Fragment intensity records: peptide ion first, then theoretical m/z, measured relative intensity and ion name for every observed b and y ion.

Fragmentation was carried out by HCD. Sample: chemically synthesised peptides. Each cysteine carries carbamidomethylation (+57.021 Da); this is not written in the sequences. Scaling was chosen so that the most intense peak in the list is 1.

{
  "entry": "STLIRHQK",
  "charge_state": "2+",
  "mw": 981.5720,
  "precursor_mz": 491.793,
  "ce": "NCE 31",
  "mzs": [147.1128, 189.0870, 275.1714, 302.1711, 341.2114, 354.7112, 397.7534, 412.2303, 418.7405, 448.2773, 568.3314, 571.3562, 681.4155, 708.4152, 794.4995, 836.4737],
  "intensities": [0.69, 0.62, 0.25, 0.18, 0.18, 0.05, 0.75, 0.22, 0.46, 0.49, 0.54, 0.50, 0.95, 0.97, 1.00, 0.40],
  "assignment": ["y1", "b2", "y2", "b3", "y5++", "b6++", "y6++", "y3", "b7++", "y7++", "y4", "b5", "y5", "b6", "y6", "b7"]
}

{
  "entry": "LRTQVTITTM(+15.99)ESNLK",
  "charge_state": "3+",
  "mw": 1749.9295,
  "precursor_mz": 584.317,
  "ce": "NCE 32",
  "mzs": [147.1128, 350.2110, 419.7024, 461.2718, 499.2987, 590.3144, 598.3671, 699.4148, 737.3498, 812.4988, 838.3975, 913.5466, 939.4452, 1052.5293],
  "intensities": [0.37, 0.34, 0.08, 0.12, 0.34, 0.34, 0.47, 1.00, 0.77, 0.67, 0.37, 0.15, 0.64, 0.24],
  "assignment": ["y1", "b6++", "y7++", "y4", "b4", "y5", "b5", "b6", "y6", "b7", "y7", "b8", "y8", "y9"]
}

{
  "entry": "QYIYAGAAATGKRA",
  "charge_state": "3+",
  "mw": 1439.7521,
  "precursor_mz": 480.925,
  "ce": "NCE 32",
  "mzs": [216.1399, 246.1561, 266.6637, 292.1292, 302.1823, 337.7008, 373.2194, 374.2510, 401.7301, 431.2725, 437.2487, 518.7803, 532.3202, 575.3224, 603.3573, 674.3944, 745.4315, 802.4530, 873.4901, 1036.5535],
  "intensities": [0.05, 0.08, 0.15, 0.39, 0.18, 0.38, 0.16, 0.07, 0.76, 0.58, 1.00, 0.83, 0.89, 0.20, 0.97, 0.75, 0.18, 0.73, 0.38, 0.13],
  "assignment": ["y4++", "y2", "y5++", "b2", "y6++", "y7++", "y8++", "y3", "y9++", "y4", "y10++", "y11++", "y5", "y12++", "y6", "y7", "y8", "y9", "y10", "y11"]
}

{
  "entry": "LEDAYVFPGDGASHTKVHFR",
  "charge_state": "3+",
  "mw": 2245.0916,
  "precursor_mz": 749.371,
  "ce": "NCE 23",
  "mzs": [175.1190, 243.1339, 358.1609, 429.1980, 570.3071, 592.2613, 656.3312, 691.3297, 704.8577, 778.3918, 827.9261, 838.3981, 909.4577, 944.9763, 1002.4897, 1067.0111],
  "intensities": [0.03, 0.27, 0.18, 0.17, 0.03, 0.19, 0.03, 0.17, 0.66, 1.00, 0.92, 0.08, 0.59, 0.13, 0.52, 0.03],
  "assignment": ["y1", "b2", "b3", "b4", "y10++", "b5", "y12++", "b6", "y13++", "y14++", "y15++", "b7", "y16++", "y17++", "y18++", "y19++"]
}

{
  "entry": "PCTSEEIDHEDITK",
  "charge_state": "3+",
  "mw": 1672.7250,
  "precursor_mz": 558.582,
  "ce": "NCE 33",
  "mzs": [147.1128, 248.1605, 258.0907, 361.2445, 371.6901, 429.2036, 575.2130, 605.3141, 657.2512, 658.3043, 704.2556, 708.8281, 742.3730, 788.8434, 857.4000, 970.4840],
  "intensities": [1.00, 0.53, 0.60, 0.24, 0.19, 0.15, 0.15, 0.23, 0.66, 0.24, 0.19, 0.69, 0.39, 0.53, 0.39, 0.18],
  "assignment": ["y1", "y2", "b2", "y3", "y6++", "y7++", "b5", "y5", "b11++", "y11++", "b6", "y12++", "y6", "y13++", "y7", "y8"]
}

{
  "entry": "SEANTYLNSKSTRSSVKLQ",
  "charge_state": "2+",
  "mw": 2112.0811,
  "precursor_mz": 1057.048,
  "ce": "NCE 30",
  "mzs": [147.0764, 217.0819, 260.1605, 388.2554, 402.1619, 503.2096, 918.5367, 927.4713, 949.0105, 984.0132, 1005.5687, 1133.6637, 1220.6957, 1334.7386, 1447.8228],
  "intensities": [0.23, 0.24, 0.12, 0.34, 0.14, 0.22, 0.16, 0.74, 0.16, 1.00, 0.36, 0.17, 0.42, 0.50, 0.28],
  "assignment": ["y1", "b2", "y2", "y3", "b4", "b5", "y8", "b17++", "y17++", "b18++", "y9", "y10", "y11", "y12", "y13"]
}

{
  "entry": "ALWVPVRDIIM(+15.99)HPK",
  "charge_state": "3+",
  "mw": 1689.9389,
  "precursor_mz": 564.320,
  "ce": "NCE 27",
  "mzs": [147.1128, 185.1284, 244.1656, 371.2078, 377.7177, 381.2245, 470.2762, 513.2817, 528.2599, 562.8159, 567.3289, 611.3423, 660.8765, 724.3976, 753.9161, 754.4280, 810.4581, 869.4550, 1221.6772],
  "intensities": [0.01, 0.14, 0.06, 0.12, 0.01, 0.01, 0.03, 0.01, 0.01, 0.01, 0.01, 0.94, 0.39, 0.01, 1.00, 0.77, 0.02, 0.01, 0.01],
  "assignment": ["y1", "b2", "y2", "b3", "y6++", "y3", "b4", "y8++", "y4", "y9++", "b5", "y10++", "y11++", "b12++", "y12++", "y6", "y13++", "y7", "y10"]
}

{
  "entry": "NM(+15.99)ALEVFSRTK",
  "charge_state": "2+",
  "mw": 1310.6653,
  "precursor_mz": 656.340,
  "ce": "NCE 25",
  "mzs": [147.1128, 248.1605, 262.0856, 333.1227, 404.2616, 433.7402, 446.2068, 490.2822, 491.2936, 525.8007, 532.7633, 575.2494, 583.2872, 599.3184, 638.3621, 674.3178, 737.4304, 821.3862, 866.4730, 908.4182, 979.5571, 1050.5942, 1064.5193, 1165.5670],
  "intensities": [0.08, 0.15, 0.99, 0.91, 0.09, 0.01, 0.45, 0.03, 0.29, 0.17, 0.07, 0.30, 0.09, 0.26, 0.73, 0.18, 0.57, 0.04, 1.00, 0.02, 0.57, 0.83, 0.08, 0.06],
  "assignment": ["y1", "y2", "b2", "b3", "y3", "y7++", "b4", "y8++", "y4", "y9++", "b9++", "b5", "b10++", "y10++", "y5", "b6", "y6", "b7", "y7", "b8", "y8", "y9", "b9", "b10"]
}

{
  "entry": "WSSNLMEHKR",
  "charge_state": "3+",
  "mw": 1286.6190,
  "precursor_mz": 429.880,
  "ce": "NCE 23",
  "mzs": [175.1190, 220.6400, 274.1186, 285.1613, 303.2139, 350.6816, 407.2236, 440.2728, 464.2451, 507.7611, 551.2771, 569.3154, 588.2776, 700.3559, 813.4399],
  "intensities": [0.07, 0.04, 0.04, 0.01, 0.01, 0.04, 0.03, 0.06, 0.07, 0.41, 1.00, 0.11, 0.01, 0.08, 0.02],
  "assignment": ["y1", "y3++", "b2", "y4++", "y2", "y5++", "y6++", "y3", "y7++", "y8++", "y9++", "y4", "b5", "y5", "y6"]
}

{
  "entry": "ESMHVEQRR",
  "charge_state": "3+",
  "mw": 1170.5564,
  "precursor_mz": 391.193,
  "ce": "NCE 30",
  "mzs": [175.1190, 230.1430, 294.6642, 344.1985, 412.7279, 478.2482, 521.7642],
  "intensities": [0.40, 0.51, 0.26, 0.74, 1.00, 0.36, 0.34],
  "assignment": ["y1", "y3++", "y4++", "y5++", "y6++", "y7++", "y8++"]
}

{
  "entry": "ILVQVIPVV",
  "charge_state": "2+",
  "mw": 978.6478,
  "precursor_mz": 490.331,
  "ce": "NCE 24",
  "mzs": [118.0863, 314.2074, 553.3708, 666.4549, 862.5760],
  "intensities": [0.63, 0.91, 0.67, 1.00, 0.20],
  "assignment": ["y1", "y3", "b5", "b6", "b8"]
}

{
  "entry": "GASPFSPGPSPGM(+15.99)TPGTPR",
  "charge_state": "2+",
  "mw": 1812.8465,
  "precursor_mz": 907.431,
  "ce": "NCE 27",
  "mzs": [175.1190, 216.0979, 272.1717, 313.1506, 373.2194, 460.2191, 465.2291, 527.2936, 547.2511, 557.2715, 585.7822, 628.3413, 634.3086, 644.3038, 677.8246, 701.3253, 799.8852, 832.3982, 843.4012, 885.4101, 929.4509, 1113.5358, 1170.5571, 1186.5198, 1267.6100, 1287.5674, 1354.6420, 1501.7104, 1542.6893, 1598.7632],
  "intensities": [0.02, 0.03, 0.10, 0.01, 0.01, 0.05, 0.01, 0.16, 0.21, 0.05, 0.02, 0.06, 1.00, 0.02, 0.32, 0.04, 0.50, 0.01, 0.16, 0.07, 0.24, 0.16, 0.13, 0.02, 0.88, 0.03, 0.12, 0.04, 0.03, 0.02],
  "assignment": ["y1", "b3", "y2", "b4", "y3", "b5", "y9++", "y5", "b6", "y11++", "y12++", "y6", "y13++", "b7", "y14++", "b8", "y16++", "y8", "y17++", "b10", "y9", "y11", "y12", "b13", "y13", "b14", "y14", "y15", "b17", "y16"]
}